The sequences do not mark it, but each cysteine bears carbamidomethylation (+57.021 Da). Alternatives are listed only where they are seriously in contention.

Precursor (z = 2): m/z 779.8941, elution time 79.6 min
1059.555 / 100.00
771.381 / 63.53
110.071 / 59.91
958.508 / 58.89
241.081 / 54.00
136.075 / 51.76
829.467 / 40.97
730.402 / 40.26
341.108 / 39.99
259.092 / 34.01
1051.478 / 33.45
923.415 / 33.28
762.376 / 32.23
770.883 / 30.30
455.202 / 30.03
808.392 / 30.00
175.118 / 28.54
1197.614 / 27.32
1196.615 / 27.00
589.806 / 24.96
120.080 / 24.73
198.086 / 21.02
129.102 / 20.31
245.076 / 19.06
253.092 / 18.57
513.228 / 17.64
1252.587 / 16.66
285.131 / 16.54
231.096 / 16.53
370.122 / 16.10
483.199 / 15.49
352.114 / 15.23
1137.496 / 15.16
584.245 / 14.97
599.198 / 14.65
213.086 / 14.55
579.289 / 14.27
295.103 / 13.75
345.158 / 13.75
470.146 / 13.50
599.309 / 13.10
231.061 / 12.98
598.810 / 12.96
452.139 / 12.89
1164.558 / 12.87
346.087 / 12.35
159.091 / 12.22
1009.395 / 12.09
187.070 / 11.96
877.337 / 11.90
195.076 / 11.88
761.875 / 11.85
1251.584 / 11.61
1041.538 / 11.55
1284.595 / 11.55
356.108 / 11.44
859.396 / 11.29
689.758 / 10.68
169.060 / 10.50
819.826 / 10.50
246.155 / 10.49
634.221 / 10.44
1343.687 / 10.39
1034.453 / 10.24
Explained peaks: 175.12 is y1; 246.16 is y2; 730.40 is y6; 829.47 is y7; 958.51 is y8; 1059.56 is y9; 1196.62 is y10; 598.81 is y10²⁺; 1343.69 is y11; 1041.54 is y9-H2O; 589.81 is y10-H2O²⁺; 198.09 is b2-H2O; 345.16 is b3-H2O; 483.20 is b4-NH3; 584.25 is b5-NH3; 770.88 is prec-H2O²⁺; 771.38 is prec-NH3²⁺; 213.09 is TE-H2O internal; 231.10 is TE internal; 110.07 is H immonium; 120.08 is F immonium; 159.09 is W immonium; 599.31 is y10²⁺ 13C; 1197.61 is y10 13C
Proposed peptides: {"QSFHTEVANWIAR": "99%"}
PTMs: none
Formula: C70H103N21O20
Calculated monoisotopic mass: 1557.7688 Da
Mass error: +3.1 ppm
Intensity explained: 48%
Cleavages seen: 8 of 12
Protein: MICOS complex subunit MIC60 (MEDL_49631, A0A8S3TUH2)
Species: Mytilus edulis

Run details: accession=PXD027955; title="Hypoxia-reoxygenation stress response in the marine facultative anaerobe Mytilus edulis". The analysed material came from Mytilus edulis. Conditions of this sample: material: digestive gland mitochondria; extract: phosphoprotein enrichment; treatment: hypoxia-reoxygenation (10 min anoxia, 15 min reoxygenation). The digestion used trypsin. Instrument | Q Exactive.